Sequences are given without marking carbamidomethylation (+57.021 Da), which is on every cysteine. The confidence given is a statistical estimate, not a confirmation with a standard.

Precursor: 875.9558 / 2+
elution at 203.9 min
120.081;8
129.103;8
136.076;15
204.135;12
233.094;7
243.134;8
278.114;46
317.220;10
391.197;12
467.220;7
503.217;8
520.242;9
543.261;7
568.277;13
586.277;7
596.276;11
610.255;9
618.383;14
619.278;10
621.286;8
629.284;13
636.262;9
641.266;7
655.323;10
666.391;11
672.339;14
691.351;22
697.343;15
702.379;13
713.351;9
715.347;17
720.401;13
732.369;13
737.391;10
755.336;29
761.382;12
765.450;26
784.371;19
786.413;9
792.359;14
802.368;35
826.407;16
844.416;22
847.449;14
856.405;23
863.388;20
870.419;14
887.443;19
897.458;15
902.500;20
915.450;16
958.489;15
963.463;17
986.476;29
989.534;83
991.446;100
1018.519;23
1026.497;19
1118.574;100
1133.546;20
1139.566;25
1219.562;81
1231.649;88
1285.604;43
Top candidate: YNLELESHFTSLLGK - 0.99
Modifications: none
Elemental formula: C80H123N19O25
Calculated mass: 1749.8938 Da
Precursor mass error: +1.9 ppm
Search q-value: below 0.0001
Source protein: non-specific serine/threonine protein kinase (BN1205_049920, B9QP11)
Protein's organism: Toxoplasma gondii
What each peak is:
120.081;8 = immonium F
129.103;8 = y1-18
136.076;15 = immonium Y
204.135;12 = y2
233.094;7 = unassigned
243.134;8 = unassigned
278.114;46 = b2
317.220;10 = y3
391.197;12 = b3
467.220;7 = unassigned
503.217;8 = b4-17
520.242;9 = b4
543.261;7 = unassigned
568.277;13 = unassigned
586.277;7 = unassigned
596.276;11 = unassigned
610.255;9 = unassigned
618.383;14 = y6
619.278;10 = unassigned
621.286;8 = unassigned
629.284;13 = unassigned
636.262;9 = unassigned
641.266;7 = unassigned
655.323;10 = unassigned
666.391;11 = unassigned
672.339;14 = y12-17^2+
691.351;22 = unassigned
697.343;15 = unassigned
702.379;13 = unassigned
713.351;9 = unassigned
715.347;17 = unassigned
720.401;13 = unassigned
732.369;13 = unassigned
737.391;10 = y13^2+
755.336;29 = unassigned
761.382;12 = unassigned
765.450;26 = y7
784.371;19 = unassigned
786.413;9 = unassigned
792.359;14 = unassigned
802.368;35 = unassigned
826.407;16 = unassigned
844.416;22 = unassigned
847.449;14 = unassigned
856.405;23 = unassigned
863.388;20 = unassigned
870.419;14 = unassigned
887.443;19 = unassigned
897.458;15 = unassigned
902.500;20 = y8
915.450;16 = unassigned
958.489;15 = unassigned
963.463;17 = unassigned
986.476;29 = b8
989.534;83 = y9
991.446;100 = unassigned
1018.519;23 = unassigned
1026.497;19 = unassigned
1118.574;100 = y10
1133.546;20 = b9
1139.566;25 = unassigned
1219.562;81 = unassigned
1231.649;88 = y11
1285.604;43 = unassigned

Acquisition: Organisms in this study: Homo sapiens and Toxoplasma gondii RH. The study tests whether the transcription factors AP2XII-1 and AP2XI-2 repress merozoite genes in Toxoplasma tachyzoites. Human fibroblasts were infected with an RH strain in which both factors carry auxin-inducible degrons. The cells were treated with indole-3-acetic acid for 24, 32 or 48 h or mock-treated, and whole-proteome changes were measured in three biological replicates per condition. Experimental condition: strain: RH AP2XII-1 mAID / AP2XI-2 mAID; material: infected human foreskin fibroblast cells; genotype: AP2XII-1 and AP2XI-2 conditional double knockdown (auxin-inducible degron); treatment: indole-3-acetic acid (AP2 depletion); time: 48 h; medium: DMEM with 10% fetal bovine serum. Cleavage enzyme: trypsin. Tandem mass spectra were obtained on Q Exactive HF.